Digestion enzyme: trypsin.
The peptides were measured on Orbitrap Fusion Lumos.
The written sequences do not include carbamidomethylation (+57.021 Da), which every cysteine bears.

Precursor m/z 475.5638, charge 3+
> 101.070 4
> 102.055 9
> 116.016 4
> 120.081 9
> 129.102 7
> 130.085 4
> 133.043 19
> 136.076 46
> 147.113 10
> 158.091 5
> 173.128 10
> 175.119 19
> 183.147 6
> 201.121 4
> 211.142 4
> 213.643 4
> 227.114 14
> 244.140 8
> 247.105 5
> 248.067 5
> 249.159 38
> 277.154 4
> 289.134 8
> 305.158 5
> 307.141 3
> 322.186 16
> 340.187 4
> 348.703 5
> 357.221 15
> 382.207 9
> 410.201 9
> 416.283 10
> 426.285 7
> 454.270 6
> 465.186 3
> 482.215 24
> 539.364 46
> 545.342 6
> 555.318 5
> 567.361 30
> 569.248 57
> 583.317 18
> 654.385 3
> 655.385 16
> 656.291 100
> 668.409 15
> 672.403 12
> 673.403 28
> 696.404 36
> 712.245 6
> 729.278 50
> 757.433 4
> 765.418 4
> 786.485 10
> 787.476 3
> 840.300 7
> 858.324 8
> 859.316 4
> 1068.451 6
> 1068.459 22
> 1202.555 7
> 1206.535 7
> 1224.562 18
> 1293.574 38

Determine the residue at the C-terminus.
Arginine, R.

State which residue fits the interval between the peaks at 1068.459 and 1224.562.
Spacing 156.103 -> arginine (R), residue mass 156.101.

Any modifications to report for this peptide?
None.

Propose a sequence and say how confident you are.
LSRPLECSCFR (confidence 0.99)

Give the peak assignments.
y1 +R 175.119; y2 +F 322.186; y3 +C 482.215; y4 +S 569.248; y5 +C 729.278; y6 +E 858.324; y8 +PL 1068.459; y9 +R 1224.562; y10^2 +S 656.291; b2 +LS 201.121; b3 +R 357.221; b4 +P 454.270; b5 +L 567.361; b6 +E 696.404; b6^2 348.703; y1-NH3 158.091; y2-NH3 305.158; y3-NH3 465.186; y5-NH3 712.245; y6-H2O 840.300; y9-H2O 1206.535; y10-H2O 1293.574; b6-NH3^2 340.187; a2 173.128; a5 539.364; a6 668.409; int(PL-CO) 183.147; int(PL) 211.142; int(SR) 244.140; int(CS) 248.067; Imm-E 102.055; Imm-F 120.081; Imm-C(cam) 133.043

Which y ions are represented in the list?
y1, y2, y3, y4, y5, y6, y8, y9 and y10.

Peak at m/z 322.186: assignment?
Peak at m/z 322.186, assigned y2: the last 2 residues (FR), charge 1+.

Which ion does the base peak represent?
For m/z 656.291, the assignment is y10^2: the last 10 residues (SRPLECSCFR), charge 2+.

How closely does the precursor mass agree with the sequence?
Calc. m/z 475.5640, error -0.3 ppm.